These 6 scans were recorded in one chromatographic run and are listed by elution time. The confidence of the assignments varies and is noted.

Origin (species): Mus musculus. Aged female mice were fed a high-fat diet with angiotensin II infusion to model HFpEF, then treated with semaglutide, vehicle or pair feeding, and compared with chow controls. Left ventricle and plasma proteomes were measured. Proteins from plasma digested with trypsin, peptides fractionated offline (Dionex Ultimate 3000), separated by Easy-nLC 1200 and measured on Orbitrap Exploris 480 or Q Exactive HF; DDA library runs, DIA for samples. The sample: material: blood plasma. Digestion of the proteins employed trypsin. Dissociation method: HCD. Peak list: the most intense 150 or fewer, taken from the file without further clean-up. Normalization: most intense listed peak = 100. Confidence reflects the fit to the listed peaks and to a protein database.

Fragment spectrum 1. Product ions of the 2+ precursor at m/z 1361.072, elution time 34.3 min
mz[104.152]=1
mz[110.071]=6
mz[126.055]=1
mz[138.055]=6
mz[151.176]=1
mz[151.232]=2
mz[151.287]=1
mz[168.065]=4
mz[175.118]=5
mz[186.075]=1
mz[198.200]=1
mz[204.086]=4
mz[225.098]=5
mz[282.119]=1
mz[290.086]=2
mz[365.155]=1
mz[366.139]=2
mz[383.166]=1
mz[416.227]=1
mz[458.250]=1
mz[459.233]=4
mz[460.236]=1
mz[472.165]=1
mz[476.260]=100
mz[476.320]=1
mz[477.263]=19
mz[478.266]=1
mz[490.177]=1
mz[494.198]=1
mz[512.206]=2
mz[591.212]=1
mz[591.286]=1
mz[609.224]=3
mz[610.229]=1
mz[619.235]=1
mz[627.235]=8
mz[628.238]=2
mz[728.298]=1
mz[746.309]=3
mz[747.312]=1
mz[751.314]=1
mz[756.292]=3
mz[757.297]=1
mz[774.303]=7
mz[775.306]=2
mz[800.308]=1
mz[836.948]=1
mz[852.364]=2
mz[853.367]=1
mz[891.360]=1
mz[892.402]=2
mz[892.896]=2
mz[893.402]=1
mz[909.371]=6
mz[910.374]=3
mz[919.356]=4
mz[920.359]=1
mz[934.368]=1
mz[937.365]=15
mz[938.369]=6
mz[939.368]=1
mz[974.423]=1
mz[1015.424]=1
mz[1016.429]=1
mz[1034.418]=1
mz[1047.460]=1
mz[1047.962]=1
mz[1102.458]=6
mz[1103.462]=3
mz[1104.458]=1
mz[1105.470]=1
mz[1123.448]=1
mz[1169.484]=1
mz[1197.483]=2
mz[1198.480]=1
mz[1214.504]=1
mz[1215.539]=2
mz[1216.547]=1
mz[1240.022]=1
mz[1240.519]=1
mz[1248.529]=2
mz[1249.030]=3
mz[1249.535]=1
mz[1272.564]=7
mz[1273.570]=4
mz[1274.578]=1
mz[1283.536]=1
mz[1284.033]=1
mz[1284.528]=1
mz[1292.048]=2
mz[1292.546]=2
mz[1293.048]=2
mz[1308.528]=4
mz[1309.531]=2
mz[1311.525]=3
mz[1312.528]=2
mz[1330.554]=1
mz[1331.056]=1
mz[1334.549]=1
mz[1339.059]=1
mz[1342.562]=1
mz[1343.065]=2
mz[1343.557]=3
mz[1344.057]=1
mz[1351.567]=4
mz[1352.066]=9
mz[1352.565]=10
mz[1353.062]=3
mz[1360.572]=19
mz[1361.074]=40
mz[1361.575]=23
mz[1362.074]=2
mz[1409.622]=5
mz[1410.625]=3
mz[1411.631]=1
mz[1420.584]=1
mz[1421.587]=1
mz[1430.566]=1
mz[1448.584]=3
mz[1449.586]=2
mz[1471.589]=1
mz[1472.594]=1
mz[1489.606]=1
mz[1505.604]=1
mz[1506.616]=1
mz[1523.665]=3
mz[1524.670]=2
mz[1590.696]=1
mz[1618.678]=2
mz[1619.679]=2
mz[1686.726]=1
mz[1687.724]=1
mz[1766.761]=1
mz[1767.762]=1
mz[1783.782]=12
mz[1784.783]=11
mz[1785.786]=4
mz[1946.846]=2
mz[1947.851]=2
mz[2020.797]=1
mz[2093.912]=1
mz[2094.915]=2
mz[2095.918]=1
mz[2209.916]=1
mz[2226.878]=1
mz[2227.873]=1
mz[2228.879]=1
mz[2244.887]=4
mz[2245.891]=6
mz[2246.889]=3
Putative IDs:
* HSGTEDFYPYNHGISYTC(+57.02)DPGFR via the M+1 peak (confidence 0.90)
Monoisotopic mass: 2719.1398 Da
Intensity explained: 89%
Peak annotations: 110.071: imm(H); 175.118: y1; 225.098: b2; 282.119: b3; 365.155: b4-H2O; 383.166: b4; 458.250: y4-H2O; 459.233: y4-NH3; 460.236: y4-NH3 M+1; 476.260: y4; 477.263: y4 M+1; 478.266: y4 M+2; 494.198: b5-H2O; 512.206: b5; 591.286: y5; 609.224: b6-H2O; 610.229: b6-H2O M+1; 627.235: b6; 628.238: b6 M+1; 746.309: a7; 747.312: a7 M+1; 751.314: y6; 756.292: b7-H2O; 757.297: b7-H2O M+1; 774.303: b7; 775.306: b7 M+1; 852.364: y7; 853.367: y7 M+1; 892.402: y15(2+); 892.896: y15(2+) M+1; 893.402: y15(2+) M+2; 909.371: a8; 910.374: a8 M+1; 919.356: b8-H2O; 920.359: b8-H2O M+1; 937.365: b8; 938.369: b8 M+1; 939.368: b8 M+2; 1015.424: y8; 1016.429: y8 M+1; 1034.418: b9; 1047.460: y17(2+); 1047.962: y17(2+) M+1; 1102.458: y9; 1103.462: y9 M+1; 1104.458: y9 M+2; 1105.470: y9 M+3; 1169.484: y19(2+); 1197.483: b10; 1198.480: b10 M+1; 1215.539: y10; 1216.547: y10 M+1; 1240.022: y21-NH3(2+); 1240.519: y21-NH3(2+) M+1; 1248.529: y21(2+); 1249.030: y21(2+) M+1; 1249.535: y21(2+) M+2; 1272.564: y11; 1273.570: y11 M+1; 1274.578: y11 M+2; 1283.536: y22-NH3(2+); 1284.033: y22-NH3(2+) M+1; 1284.528: y22-NH3(2+) M+2; 1292.048: y22(2+); 1292.546: y22(2+) M+1; 1293.048: y22(2+) M+2; 1311.525: b11; 1312.528: b11 M+1; 1351.567: p-H2O(2+); 1352.066: p-NH3(2+); 1352.565: p-NH3(2+) M+1; 1353.062: p-NH3(2+) M+2; 1360.572: p(2+); 1361.074: p(2+) M+1; 1361.575: p(2+) M+2; 1362.074: p(2+) M+3; 1409.622: y12; 1410.625: y12 M+1; 1411.631: y12 M+2; 1420.584: a12; 1421.587: a12 M+1; 1430.566: b12-H2O; 1448.584: b12; 1449.586: b12 M+1; 1505.604: b13; 1506.616: b13 M+1; 1523.665: y13; 1524.670: y13 M+1; 1590.696: a14; 1618.678: b14; 1619.679: b14 M+1; 1686.726: y14; 1687.724: y14 M+1; 1766.761: y15-NH3; 1767.762: y15-NH3 M+1; 1783.782: y15; 1784.783: y15 M+1; 1785.786: y15 M+2; 1946.846: y16; 1947.851: y16 M+1; 2093.912: y17; 2094.915: y17 M+1; 2095.918: y17 M+2; 2226.878: b19-H2O; 2227.873: b19-NH3; 2228.879: b19-NH3 M+1; 2244.887: b19; 2245.891: b19 M+1; 2246.889: b19 M+2

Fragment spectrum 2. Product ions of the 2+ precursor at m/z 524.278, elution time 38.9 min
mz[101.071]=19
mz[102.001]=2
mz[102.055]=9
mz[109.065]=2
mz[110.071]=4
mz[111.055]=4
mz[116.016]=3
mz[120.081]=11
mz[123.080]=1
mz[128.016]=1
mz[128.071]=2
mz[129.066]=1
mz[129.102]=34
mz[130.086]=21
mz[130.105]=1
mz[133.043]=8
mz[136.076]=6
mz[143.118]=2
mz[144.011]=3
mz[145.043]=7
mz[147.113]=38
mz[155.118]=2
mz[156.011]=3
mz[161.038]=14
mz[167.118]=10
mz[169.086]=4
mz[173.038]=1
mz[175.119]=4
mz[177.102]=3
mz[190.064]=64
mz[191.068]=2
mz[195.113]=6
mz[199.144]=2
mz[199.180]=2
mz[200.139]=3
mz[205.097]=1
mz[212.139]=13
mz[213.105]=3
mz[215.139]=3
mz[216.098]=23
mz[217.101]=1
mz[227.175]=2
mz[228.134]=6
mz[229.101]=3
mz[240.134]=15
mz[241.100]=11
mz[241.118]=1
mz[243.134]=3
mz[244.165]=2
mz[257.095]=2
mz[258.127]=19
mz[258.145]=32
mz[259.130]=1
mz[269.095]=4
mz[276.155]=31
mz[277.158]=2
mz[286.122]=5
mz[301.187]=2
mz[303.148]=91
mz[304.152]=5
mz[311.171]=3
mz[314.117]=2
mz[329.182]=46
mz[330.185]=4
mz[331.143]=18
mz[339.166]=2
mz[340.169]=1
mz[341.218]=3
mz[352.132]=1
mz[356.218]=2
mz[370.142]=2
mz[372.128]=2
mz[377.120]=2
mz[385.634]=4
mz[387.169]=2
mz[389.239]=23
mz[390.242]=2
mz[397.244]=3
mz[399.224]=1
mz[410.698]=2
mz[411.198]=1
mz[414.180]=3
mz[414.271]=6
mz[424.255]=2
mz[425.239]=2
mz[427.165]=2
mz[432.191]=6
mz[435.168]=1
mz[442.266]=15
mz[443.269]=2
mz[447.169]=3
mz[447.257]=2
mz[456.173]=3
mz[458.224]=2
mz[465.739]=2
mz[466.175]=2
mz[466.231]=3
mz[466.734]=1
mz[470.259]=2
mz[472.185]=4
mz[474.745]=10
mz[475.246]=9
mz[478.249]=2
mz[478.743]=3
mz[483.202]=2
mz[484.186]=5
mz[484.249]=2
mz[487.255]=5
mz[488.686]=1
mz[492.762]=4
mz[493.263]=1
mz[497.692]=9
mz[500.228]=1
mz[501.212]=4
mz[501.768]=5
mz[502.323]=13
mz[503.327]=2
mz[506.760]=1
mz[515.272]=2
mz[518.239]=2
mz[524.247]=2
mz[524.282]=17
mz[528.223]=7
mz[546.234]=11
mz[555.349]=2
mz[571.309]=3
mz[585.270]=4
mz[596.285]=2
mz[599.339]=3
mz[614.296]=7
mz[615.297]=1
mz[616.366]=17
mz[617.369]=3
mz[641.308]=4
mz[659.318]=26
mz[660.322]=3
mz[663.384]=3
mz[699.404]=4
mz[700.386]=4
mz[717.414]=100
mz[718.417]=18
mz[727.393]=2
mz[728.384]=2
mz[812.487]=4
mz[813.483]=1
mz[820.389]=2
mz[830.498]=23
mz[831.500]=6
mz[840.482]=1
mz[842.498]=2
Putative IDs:
* (+57.02)-C(+57.02)LTNLIEK (confidence 0.75)
Peak annotations: 102.055: imm(E); 129.102: y1-H2O; 130.086: y1-NH3; 130.105: y1-H2O M+1; 133.043: imm(C(cam)); 147.113: y1; 190.064: a1; 191.068: a1 M+1; 199.180: int. LI-CO; 200.139: int. NL-CO; 215.139: int. LT; 216.098: int. TN; 217.101: int. TN M+1; 227.175: int. LI; 228.134: int. NL; 243.134: int. IE; 258.145: y2-H2O; 276.155: y2; 277.158: y2 M+1; 303.148: a2; 304.152: a2 M+1; 311.171: int. LTN-H2O; 329.182: int. LTN; 330.185: int. LTN M+1; 331.143: b2; 341.218: int. NLI; 356.218: int. LIE; 389.239: y3; 390.242: y3 M+1; 414.180: b3-H2O; 432.191: b3; 442.266: int. LTNL; 443.269: int. LTNL M+1; 470.259: int. NLIE; 502.323: y4; 503.327: y4 M+1; 515.272: p-H2O(2+); 518.239: a4; 524.282: p(2+); 528.223: b4-H2O; 546.234: b4; 599.339: y5-NH3; 616.366: y5; 617.369: y5 M+1; 641.308: b5-H2O; 659.318: b5; 660.322: b5 M+1; 699.404: y6-H2O; 700.386: y6-NH3; 717.414: y6; 718.417: y6 M+1; 812.487: y7-H2O; 813.483: y7-H2O M+1; 830.498: y7; 831.500: y7 M+1

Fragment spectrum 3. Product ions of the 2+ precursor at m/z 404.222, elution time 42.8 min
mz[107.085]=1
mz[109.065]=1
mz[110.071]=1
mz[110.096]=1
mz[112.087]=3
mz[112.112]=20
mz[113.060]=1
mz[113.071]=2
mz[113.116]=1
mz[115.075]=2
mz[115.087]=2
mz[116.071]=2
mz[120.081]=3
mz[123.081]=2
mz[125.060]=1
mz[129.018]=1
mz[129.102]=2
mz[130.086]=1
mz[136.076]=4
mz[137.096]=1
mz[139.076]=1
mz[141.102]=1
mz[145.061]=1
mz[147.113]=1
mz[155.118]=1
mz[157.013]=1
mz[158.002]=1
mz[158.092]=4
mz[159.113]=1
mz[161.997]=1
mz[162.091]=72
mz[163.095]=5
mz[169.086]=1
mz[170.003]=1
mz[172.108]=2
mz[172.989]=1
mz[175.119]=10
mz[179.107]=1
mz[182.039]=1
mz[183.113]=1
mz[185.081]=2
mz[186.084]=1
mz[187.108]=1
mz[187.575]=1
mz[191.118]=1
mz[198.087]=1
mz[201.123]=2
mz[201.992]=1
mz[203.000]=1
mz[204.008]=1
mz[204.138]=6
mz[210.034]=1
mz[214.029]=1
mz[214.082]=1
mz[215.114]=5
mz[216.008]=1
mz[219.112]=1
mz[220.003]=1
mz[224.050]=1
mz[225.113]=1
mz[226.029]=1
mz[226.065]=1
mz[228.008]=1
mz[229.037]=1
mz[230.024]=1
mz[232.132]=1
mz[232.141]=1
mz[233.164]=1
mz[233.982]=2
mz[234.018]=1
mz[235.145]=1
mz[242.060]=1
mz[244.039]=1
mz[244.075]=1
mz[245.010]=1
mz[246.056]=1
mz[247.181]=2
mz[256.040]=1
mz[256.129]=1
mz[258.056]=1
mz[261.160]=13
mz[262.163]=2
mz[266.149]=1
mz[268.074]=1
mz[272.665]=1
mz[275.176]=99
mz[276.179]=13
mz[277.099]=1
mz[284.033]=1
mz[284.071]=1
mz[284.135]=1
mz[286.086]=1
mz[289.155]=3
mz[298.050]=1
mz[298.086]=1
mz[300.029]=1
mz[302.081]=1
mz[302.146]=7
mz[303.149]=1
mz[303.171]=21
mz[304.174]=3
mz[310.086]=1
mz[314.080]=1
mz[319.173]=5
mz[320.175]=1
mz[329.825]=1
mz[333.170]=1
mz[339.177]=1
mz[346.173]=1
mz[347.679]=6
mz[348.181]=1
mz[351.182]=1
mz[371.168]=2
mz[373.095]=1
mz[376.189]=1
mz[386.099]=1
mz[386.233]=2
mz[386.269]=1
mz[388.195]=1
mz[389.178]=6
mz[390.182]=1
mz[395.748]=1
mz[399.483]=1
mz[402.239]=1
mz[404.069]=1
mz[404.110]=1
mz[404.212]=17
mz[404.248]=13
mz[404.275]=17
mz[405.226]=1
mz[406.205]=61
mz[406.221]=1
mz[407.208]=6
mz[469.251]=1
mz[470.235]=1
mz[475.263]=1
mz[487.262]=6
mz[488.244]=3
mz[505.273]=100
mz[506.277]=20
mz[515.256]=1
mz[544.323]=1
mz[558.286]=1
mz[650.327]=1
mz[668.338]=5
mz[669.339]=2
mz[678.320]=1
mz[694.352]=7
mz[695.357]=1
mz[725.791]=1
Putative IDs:
* (+26.02)-LYVSSGR (confidence 0.80)
Peak annotations: 112.087: imm(R-NH3); 112.112: a1; 113.116: a1 M+1; 136.076: imm(Y); 145.061: int. SG; 158.092: y1-NH3; 159.113: int. VS-CO; 175.119: y1; 187.108: int. VS; 215.114: y2-NH3; 232.141: y2; 275.176: a2; 276.179: a2 M+1; 302.146: y3-NH3; 303.149: y3-NH3 M+1; 303.171: b2; 304.174: b2 M+1; 319.173: y3; 320.175: y3 M+1; 388.195: y4-H2O; 389.178: y4-NH3; 390.182: y4-NH3 M+1; 402.239: b3; 406.205: y4; 407.208: y4 M+1; 487.262: y5-H2O; 488.244: y5-NH3; 505.273: y5; 506.277: y5 M+1; 650.327: y6-H2O; 668.338: y6; 669.339: y6 M+1

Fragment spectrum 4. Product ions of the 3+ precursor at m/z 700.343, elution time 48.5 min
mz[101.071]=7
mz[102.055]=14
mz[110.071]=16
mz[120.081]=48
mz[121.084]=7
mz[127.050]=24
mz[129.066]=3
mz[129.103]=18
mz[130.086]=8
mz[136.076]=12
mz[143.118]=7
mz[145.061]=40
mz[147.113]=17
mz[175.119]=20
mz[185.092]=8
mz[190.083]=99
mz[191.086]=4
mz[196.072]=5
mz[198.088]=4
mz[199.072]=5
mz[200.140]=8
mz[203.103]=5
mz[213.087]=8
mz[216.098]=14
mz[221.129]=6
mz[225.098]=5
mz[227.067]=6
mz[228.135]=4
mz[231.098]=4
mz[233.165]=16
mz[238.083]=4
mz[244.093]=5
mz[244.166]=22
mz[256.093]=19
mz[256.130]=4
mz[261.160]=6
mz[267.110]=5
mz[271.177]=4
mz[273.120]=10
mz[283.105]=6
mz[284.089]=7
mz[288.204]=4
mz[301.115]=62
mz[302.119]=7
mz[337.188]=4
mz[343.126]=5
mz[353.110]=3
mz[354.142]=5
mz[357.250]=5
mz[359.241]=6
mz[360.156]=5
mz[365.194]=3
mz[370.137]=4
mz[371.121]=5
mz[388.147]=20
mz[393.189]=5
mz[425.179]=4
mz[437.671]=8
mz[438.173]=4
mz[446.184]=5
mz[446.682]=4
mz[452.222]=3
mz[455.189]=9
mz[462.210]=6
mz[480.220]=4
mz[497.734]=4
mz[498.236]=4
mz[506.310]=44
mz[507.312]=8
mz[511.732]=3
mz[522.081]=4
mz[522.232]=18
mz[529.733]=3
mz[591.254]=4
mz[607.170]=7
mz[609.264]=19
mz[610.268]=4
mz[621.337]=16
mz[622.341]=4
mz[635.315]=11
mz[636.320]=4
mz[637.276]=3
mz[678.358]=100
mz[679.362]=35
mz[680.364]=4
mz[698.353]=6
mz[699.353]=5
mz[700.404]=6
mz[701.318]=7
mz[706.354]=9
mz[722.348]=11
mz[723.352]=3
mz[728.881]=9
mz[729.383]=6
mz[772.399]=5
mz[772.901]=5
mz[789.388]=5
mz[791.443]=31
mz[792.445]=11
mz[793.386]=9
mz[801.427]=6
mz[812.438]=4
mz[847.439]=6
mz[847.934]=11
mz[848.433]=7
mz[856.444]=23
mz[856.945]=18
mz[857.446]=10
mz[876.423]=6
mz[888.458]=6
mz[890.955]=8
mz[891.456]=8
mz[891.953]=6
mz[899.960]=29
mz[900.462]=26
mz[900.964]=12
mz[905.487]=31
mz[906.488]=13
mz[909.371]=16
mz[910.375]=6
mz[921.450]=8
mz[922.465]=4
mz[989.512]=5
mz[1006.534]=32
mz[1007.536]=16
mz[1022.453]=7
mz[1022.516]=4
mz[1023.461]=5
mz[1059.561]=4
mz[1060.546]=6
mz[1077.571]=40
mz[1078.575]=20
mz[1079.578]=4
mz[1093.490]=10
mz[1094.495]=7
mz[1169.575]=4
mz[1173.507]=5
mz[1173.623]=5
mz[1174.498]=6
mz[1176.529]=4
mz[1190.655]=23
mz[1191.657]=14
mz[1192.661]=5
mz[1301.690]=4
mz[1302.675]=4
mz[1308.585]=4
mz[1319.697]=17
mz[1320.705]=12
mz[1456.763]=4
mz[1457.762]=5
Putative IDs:
* (+57.02)-DQSPASHEIATNLGDFALR (confidence 0.35)
* (+57.02)-DQSPASHEIATNLGDFAIR (confidence 0.35)
Leucine and isoleucine cannot be told apart here.
Peak annotations for the leading candidate: 101.071: imm(Q); 102.055: imm(E); 110.071: imm(H); 120.081: imm(F); 121.084: imm(F) M+1; 145.061: a1; 175.119: y1; 185.092: int. SP; 198.088: int. QS-H2O; 200.140: int. NL-CO; 216.098: int. QS; 225.098: int. SH; 228.135: int. NL; 256.130: int. SPA; 267.110: int. HE; 271.177: y2-NH3; 273.120: a2; 283.105: b2-H2O; 284.089: b2-NH3; 288.204: y2; 301.115: b2; 302.119: b2 M+1; 354.142: int. SHE; 359.241: y3; 360.156: a3; 370.137: b3-H2O; 371.121: b3-NH3; 388.147: b3; 393.189: int. PASH; 425.179: int. ASHE; 446.184: b8-H2O(2+); 446.682: b8-H2O(2+) M+1; 455.189: b8(2+); 506.310: y4; 507.312: y4 M+1; 511.732: b9(2+); 522.232: int. PASHE; 621.337: y5; 622.341: y5 M+1; 635.315: int. PASHEI; 636.320: int. PASHEI M+1; 678.358: y6; 679.362: y6 M+1; 680.364: y6 M+2; 728.881: y13(2+); 729.383: y13(2+) M+1; 772.399: y14(2+); 772.901: y14(2+) M+1; 791.443: y7; 792.445: y7 M+1; 847.439: y16-H2O(2+); 847.934: y16-NH3(2+); 848.433: y16-NH3(2+) M+1; 856.444: y16(2+); 856.945: y16(2+) M+1; 857.446: y16(2+) M+2; 888.458: y8-NH3; 890.955: y17-H2O(2+); 891.456: y17-H2O(2+) M+1; 891.953: y17-H2O(2+) M+2; 899.960: y17(2+); 900.462: y17(2+) M+1; 900.964: y17(2+) M+2; 905.487: y8; 906.488: y8 M+1; 909.371: b8; 910.375: b8 M+1; 989.512: y9-NH3; 1006.534: y9; 1007.536: y9 M+1; 1022.453: b9; 1023.461: b9 M+1; 1059.561: y10-H2O; 1060.546: y10-NH3; 1077.571: y10; 1078.575: y10 M+1; 1079.578: y10 M+2; 1093.490: b10; 1094.495: b10 M+1; 1173.623: y11-NH3; 1176.529: b11-H2O; 1190.655: y11; 1191.657: y11 M+1; 1192.661: y11 M+2; 1301.690: y12-H2O; 1302.675: y12-NH3; 1308.585: b12; 1319.697: y12; 1320.705: y12 M+1; 1456.763: y13; 1457.762: y13 M+1

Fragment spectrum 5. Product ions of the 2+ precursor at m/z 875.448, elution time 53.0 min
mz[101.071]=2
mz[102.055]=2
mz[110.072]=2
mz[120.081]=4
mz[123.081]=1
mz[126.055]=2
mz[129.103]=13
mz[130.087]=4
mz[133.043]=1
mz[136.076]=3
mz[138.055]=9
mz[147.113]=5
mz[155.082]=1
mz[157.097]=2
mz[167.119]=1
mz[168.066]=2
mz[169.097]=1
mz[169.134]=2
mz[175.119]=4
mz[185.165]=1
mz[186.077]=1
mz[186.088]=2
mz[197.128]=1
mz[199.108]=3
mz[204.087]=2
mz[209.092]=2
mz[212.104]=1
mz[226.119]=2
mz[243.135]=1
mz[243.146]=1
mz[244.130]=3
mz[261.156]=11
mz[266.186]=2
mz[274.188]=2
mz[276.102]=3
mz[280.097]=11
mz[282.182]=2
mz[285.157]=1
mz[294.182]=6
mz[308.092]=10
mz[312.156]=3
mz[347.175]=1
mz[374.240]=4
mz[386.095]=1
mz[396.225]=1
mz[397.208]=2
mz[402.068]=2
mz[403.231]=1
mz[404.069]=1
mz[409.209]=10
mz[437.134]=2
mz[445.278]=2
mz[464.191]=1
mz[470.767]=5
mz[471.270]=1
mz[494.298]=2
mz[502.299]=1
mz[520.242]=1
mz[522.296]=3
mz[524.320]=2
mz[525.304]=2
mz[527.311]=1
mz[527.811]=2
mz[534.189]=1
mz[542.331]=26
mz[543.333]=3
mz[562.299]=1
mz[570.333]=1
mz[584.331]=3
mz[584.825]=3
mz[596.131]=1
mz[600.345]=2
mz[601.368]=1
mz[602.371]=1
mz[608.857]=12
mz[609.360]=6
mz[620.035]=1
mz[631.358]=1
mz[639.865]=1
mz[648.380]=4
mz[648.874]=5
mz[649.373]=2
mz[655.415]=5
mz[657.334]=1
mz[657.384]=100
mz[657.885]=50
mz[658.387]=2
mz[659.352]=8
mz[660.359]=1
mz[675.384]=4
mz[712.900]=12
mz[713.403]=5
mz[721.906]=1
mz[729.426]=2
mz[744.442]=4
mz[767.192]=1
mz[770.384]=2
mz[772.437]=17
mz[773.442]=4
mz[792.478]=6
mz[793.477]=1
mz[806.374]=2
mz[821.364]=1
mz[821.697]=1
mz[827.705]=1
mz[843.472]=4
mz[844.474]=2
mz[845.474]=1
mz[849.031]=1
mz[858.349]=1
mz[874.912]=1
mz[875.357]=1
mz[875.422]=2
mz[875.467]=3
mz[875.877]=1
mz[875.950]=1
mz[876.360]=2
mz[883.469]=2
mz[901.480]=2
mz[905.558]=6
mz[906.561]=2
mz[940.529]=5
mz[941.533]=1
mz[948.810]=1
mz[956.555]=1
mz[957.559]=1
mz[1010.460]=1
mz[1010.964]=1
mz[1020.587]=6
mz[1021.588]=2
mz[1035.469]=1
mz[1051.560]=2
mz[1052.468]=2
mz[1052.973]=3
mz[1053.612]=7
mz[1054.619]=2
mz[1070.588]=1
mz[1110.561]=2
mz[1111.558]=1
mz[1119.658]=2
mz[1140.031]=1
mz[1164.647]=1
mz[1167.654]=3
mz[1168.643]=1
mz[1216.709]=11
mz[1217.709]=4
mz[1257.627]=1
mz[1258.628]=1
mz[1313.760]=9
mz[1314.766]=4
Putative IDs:
* C(+47.98)GVEPPVDIHLPALNK (confidence 0.85)
Monoisotopic mass: 1748.8767 Da
Intensity explained: 68%
Peak annotations: 102.055: imm(E); 110.072: imm(H); 129.103: y1-H2O; 130.087: y1-NH3; 147.113: y1; 157.097: int. GV; 169.097: int. PA; 169.134: int. PV-CO; 197.128: int. PV; 243.146: y2-H2O; 244.130: y2-NH3; 261.156: y2; 280.097: a3; 282.182: int. LPA; 294.182: int. PPV; 308.092: b3; 312.156: int. PVD; 374.240: y3; 396.225: int. PALN; 409.209: int. PPVD; 437.134: b4; 445.278: y4; 522.296: int. PPVDI; 525.304: y5-NH3; 534.189: b5; 542.331: y5; 543.333: y5 M+1; 562.299: int. PVDIH; 600.345: y11-NH3(2+); 608.857: y11(2+); 609.360: y11(2+) M+1; 648.380: y12-H2O(2+); 648.874: y12-NH3(2+); 649.373: y12-NH3(2+) M+1; 655.415: y6; 657.384: y12(2+); 657.885: y12(2+) M+1; 658.387: y12(2+) M+2; 659.352: int. PPVDIH; 660.359: int. PPVDIH M+1; 675.384: int. PVDIHL; 712.900: y13-H2O(2+); 713.403: y13-H2O(2+) M+1; 721.906: y13(2+); 792.478: y7; 793.477: y7 M+1; 905.558: y8; 906.561: y8 M+1; 1020.587: y9; 1021.588: y9 M+1; 1119.658: y10; 1216.709: y11; 1217.709: y11 M+1; 1313.760: y12; 1314.766: y12 M+1

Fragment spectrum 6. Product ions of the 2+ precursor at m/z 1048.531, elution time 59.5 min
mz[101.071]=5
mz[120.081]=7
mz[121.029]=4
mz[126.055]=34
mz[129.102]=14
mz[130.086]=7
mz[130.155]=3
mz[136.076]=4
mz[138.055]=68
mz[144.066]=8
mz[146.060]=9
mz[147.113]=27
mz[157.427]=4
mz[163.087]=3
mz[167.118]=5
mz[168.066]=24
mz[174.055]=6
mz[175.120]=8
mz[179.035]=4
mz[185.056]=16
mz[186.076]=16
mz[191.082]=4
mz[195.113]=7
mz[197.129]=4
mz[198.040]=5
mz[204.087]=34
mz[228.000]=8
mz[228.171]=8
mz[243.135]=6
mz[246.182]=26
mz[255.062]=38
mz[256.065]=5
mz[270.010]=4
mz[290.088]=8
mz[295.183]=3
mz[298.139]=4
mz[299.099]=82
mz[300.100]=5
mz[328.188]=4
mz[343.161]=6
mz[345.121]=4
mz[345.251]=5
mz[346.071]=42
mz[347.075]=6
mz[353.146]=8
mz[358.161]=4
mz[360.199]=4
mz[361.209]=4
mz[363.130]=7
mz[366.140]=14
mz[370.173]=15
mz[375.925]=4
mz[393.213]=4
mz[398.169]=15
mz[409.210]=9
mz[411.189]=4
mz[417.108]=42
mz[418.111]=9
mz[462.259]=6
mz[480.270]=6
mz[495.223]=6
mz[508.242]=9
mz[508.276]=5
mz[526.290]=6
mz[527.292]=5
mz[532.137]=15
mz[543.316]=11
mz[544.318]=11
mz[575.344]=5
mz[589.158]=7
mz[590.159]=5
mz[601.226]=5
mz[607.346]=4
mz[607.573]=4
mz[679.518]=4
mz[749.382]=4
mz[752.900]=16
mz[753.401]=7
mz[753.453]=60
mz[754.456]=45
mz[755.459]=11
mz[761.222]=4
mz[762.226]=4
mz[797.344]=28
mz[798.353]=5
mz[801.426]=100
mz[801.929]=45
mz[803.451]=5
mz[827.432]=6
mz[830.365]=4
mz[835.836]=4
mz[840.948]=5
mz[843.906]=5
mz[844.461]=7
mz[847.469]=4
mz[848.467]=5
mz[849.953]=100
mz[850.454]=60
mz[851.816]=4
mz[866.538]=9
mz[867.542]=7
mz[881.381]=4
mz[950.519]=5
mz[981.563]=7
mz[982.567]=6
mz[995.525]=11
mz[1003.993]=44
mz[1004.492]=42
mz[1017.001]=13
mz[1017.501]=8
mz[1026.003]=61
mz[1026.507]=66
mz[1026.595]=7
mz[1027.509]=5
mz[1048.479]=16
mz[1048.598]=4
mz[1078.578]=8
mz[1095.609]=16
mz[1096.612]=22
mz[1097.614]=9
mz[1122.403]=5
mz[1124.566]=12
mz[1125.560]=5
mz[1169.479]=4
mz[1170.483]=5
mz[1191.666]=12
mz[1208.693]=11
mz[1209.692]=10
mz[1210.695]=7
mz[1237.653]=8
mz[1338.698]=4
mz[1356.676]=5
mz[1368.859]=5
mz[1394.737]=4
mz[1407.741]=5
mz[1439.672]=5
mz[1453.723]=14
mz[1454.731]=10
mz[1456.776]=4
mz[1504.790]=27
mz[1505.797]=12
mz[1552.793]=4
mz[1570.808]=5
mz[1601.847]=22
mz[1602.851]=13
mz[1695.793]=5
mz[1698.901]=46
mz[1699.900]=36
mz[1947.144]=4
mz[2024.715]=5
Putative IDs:
* SD(-18.01)NVPPPTDLQFVELTDVK (confidence 0.60)
* S(-18.01)DNVPPPTDLQFVELTDVK (confidence 0.30)
The site of the modification is ambiguous.
Peak annotations for the leading candidate: 101.071: imm(Q); 120.081: imm(F); 129.102: y1-H2O; 130.086: y1-NH3; 147.113: y1; 185.056: b2; 228.171: y2-H2O; 246.182: y2; 299.099: b3; 300.100: b3 M+1; 361.209: y3; 370.173: a4; 393.213: int. PPPT; 398.169: b4; 411.189: int. PPTD; 462.259: y4; 495.223: b5; 508.242: int. PPPTD; 575.344: y5; 752.900: y13(2+); 753.401: y13(2+) M+1; 801.426: y14(2+); 801.929: y14(2+) M+1; 803.451: y7; 840.948: y15-H2O(2+); 849.953: y15(2+); 850.454: y15(2+) M+1; 950.519: y8; 1078.578: y9; 1191.666: y10; 1407.741: y12; 1504.790: y13; 1505.797: y13 M+1; 1601.847: y14; 1602.851: y14 M+1; 1698.901: y15; 1699.900: y15 M+1